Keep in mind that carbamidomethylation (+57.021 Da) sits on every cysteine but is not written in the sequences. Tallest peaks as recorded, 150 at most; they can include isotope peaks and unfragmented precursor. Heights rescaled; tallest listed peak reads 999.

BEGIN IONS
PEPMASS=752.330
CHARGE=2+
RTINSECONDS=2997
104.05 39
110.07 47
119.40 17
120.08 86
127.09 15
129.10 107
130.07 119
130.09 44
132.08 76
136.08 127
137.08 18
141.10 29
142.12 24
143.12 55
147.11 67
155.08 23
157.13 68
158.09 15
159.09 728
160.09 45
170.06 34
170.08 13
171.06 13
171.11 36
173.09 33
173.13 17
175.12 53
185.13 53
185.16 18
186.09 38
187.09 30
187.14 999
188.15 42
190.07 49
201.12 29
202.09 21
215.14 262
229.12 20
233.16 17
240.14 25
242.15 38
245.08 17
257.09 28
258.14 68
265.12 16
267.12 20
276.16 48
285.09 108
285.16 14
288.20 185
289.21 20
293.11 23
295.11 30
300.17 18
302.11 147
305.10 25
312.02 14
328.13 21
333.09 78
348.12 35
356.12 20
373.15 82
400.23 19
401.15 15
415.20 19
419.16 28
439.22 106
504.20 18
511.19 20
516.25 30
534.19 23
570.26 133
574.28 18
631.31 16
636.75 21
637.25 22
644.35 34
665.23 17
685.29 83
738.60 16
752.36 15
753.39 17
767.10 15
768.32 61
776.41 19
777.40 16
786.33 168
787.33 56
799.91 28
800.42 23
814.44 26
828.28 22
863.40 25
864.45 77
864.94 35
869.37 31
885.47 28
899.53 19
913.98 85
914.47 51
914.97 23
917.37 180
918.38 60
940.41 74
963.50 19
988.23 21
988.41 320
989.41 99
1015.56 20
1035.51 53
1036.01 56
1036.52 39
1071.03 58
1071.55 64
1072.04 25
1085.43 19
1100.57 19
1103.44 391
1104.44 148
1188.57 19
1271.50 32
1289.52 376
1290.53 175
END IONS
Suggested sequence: TLWDAMTDMYEK
Conf.: 99%
Modified residues: none | Chemical formula: C66H98N14O22S2 | Monoisotopic mass: 1502.6422 Da | Cleavages seen: 10 of 11 | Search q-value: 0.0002 | Protein's organism: Anaerostipes caccae | Order not fixed by the main ion series: T1-L2
Annotation: 147.11 y1+ | 276.16 y2+ | 439.22 y3+ | 570.26 y4+ | 685.29 y5+ | 786.33 y6+ | 917.37 y7+ | 988.41 y8+ | 1103.44 y9+ | 1289.52 y10+ | 215.14 b2+ | 516.25 b4+ | 129.10 y1-H2O+ | 130.09 y1-NH3+ | 258.14 y2-H2O+ | 768.32 y6-H2O+ | 1085.43 y9-H2O+ | 1271.50 y10-H2O+ | 636.75 y10-NH3++ | 187.14 a2+ | 265.12 int YE-CO | 267.12 int MY-CO | 293.11 int YE | 295.11 int MY | 300.17 int LW | 302.11 int WD | 348.12 int MTD | 373.15 int WDA | 415.20 int LWD | 419.16 int DAMT | 104.05 immonium M | 136.08 immonium Y | 159.09 immonium W | 137.08 immonium Y 13C | 160.09 immonium W 13C | 188.15 a2+ 13C | 637.25 y10-NH3++ 13C | 787.33 y6+ 13C | 918.38 y7+ 13C | 989.41 y8+ 13C | 1104.44 y9+ 13C | 1290.53 y10+ 13C

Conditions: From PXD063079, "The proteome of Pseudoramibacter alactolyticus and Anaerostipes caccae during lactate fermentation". The study covers Anaerostipes caccae and Pseudoramibacter alactolyticus. Experimental condition: material: cells; time: mid-exponential phase. The peptides come from proteins digested with trypsin. MS/MS on Q Exactive, fragmentation by HCD.